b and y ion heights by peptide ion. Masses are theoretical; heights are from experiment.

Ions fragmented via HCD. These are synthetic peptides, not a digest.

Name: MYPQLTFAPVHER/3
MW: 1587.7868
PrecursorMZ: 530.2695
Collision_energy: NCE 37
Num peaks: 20
175.119 20 y1
221.114 8 y3 2+
270.648 2 y4 2+
295.111 8 b2
304.162 10 y2
319.174 30 y5 2+
354.693 8 y6 2+
428.227 3 y7 2+
441.220 40 y3
478.751 3 y8 2+
535.293 2 y9 2+
540.289 21 y4
599.322 1 y10 2+
637.342 100 y5
647.849 2 y11 2+
708.379 36 y6
855.447 36 y7
956.495 48 y8
1069.579 36 y9
1197.637 6 y10

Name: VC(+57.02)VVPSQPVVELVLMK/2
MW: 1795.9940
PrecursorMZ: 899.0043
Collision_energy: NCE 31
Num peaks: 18
147.113 1 y1
260.106 77 b2
278.153 2 y2
359.175 100 b3
391.237 1 y3
458.243 11 b4
490.306 2 y4
603.390 4 y5
670.386 7 y12 2+
719.921 1 y13 2+
732.432 4 y6
831.501 4 y7
1027.622 24 y9
1155.681 3 y10
1242.713 4 y11
1339.765 74 y12
1438.834 7 y13
1537.902 2 y14

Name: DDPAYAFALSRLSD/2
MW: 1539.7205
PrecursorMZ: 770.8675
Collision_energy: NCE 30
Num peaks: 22
134.045 2 y1
221.077 12 y2
231.061 6 b2
328.114 38 b3
334.161 3 y3
399.151 61 b4
490.262 14 y4
562.214 28 b5
577.294 33 y5
633.251 30 b6
655.841 21 y12 2+
690.378 37 y6
761.415 62 y7
780.320 9 b7
851.357 7 b8
908.484 90 y8
979.521 100 y9
1142.584 50 y10
1207.574 7 b11
1213.621 17 y11
1310.674 5 y12
1320.658 4 b12

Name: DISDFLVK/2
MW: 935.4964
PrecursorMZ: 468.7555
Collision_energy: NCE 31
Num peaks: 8
147.113 16 y1
229.118 20 b2
246.181 26 y2
316.150 1 b3
359.265 8 y3
506.334 19 y4
621.361 11 y5
708.393 100 y6

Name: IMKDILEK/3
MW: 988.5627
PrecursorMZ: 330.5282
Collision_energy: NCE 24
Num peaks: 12
147.113 29 y1
195.123 3 y3 2+
244.631 3 b4 2+
276.155 8 y2
373.227 20 b3
389.239 16 y3
438.747 100 y7 2+
488.254 6 b4
502.324 8 y4
601.338 7 b5
617.350 44 y5
745.445 27 y6

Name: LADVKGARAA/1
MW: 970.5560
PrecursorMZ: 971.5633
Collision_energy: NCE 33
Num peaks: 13
185.128 2 b2
300.155 23 b3
317.193 3 y3
388.230 3 y4
399.224 6 b4
445.252 8 y5
573.347 6 y6
584.340 7 b6
655.377 16 b7
672.415 100 y7
787.442 5 y8
811.478 15 b8
882.516 4 b9

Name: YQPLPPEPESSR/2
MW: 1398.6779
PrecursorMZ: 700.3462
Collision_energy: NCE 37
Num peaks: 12
175.119 12 y1
292.129 46 b2
349.183 11 y3
389.182 5 b3
401.190 13 y7 2+
449.717 100 y8 2+
575.278 57 y5
704.321 6 y6
801.374 31 y7
898.427 97 y8
1011.511 5 y9
1108.563 73 y10

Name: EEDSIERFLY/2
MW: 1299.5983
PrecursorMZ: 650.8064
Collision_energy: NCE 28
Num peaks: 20
182.081 62 y1
259.092 24 b2
295.165 27 y2
374.119 5 b3
420.734 1 y6 2+
430.193 7 b7 2+
442.234 2 y3
461.151 7 b4
503.727 10 b8 2+
560.269 4 b9 2+
574.235 2 b5
598.335 31 y4
727.377 100 y5
840.461 38 y6
859.379 17 b7
927.493 40 y7
1006.448 42 b8
1042.520 76 y8
1119.532 30 b9
1171.563 4 y9

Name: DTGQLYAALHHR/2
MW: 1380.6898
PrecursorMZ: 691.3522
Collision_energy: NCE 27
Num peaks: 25
175.119 22 y1
217.082 22 b2
274.103 3 b3
312.178 36 y2
402.162 42 b4
434.233 6 y7 2+
449.237 37 y3
490.775 14 y8 2+
515.246 26 b5
554.804 7 y9 2+
562.321 26 y4
583.315 30 y10 2+
633.358 38 y5
633.839 37 y11 2+
678.309 10 b6
704.395 74 y6
749.346 7 b7
820.384 7 b8
867.458 100 y7
933.468 6 b9
980.542 46 y8
1070.526 10 b10
1108.601 2 y9
1165.623 6 y10
1207.585 8 b11

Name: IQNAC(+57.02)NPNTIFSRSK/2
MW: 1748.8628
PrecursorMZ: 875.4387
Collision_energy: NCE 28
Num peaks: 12
242.150 38 b2
356.193 25 b3
427.230 25 b4
624.346 38 y5
737.430 12 y6
754.867 62 y13 2+
818.897 38 y14 2+
1049.574 100 y9
1163.617 38 y10
1323.647 38 y11
1394.685 25 y12
1508.727 38 y13

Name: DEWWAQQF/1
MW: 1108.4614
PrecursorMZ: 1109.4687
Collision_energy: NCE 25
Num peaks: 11
166.086 14 y1
294.145 29 y2
422.203 15 y3
431.156 100 b3
493.241 10 y4
617.235 44 b4
679.320 17 y5
688.273 57 b5
816.331 24 b6
865.399 11 y6
944.390 27 b7

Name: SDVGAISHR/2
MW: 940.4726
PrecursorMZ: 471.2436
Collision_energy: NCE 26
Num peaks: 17
175.119 6 y1
203.066 23 b2
256.651 1 y4 2+
292.169 3 y5 2+
302.135 9 b3
312.178 5 y2
320.680 17 y6 2+
359.156 7 b4
370.214 51 y7 2+
399.210 30 y3
427.728 7 y8 2+
430.193 12 b5
512.294 30 y4
543.277 2 b6
583.331 18 y5
640.353 100 y6
739.421 17 y7

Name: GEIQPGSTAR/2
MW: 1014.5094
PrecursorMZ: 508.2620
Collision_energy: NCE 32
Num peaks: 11
175.119 3 y1
187.071 11 b2
294.659 5 y6 2+
300.155 9 b3
347.204 2 y3
428.214 1 b4
434.236 1 y4
491.257 7 y5
588.310 100 y6
716.369 11 y7
829.453 3 y8

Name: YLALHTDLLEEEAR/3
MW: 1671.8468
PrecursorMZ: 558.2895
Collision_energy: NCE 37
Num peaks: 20
175.119 42 y1
246.156 38 y2
277.155 23 b2
348.192 8 b3
375.199 33 y3
407.708 2 b7 2+
504.241 60 y4
538.267 24 y9 2+
606.796 30 y10 2+
633.284 100 y5
663.338 4 y11 2+
698.857 5 y12 2+
746.368 43 y6
755.399 4 y13 2+
814.409 36 b7
859.452 32 y7
927.493 21 b8
974.479 35 y8
1075.527 68 y9
1212.585 11 y10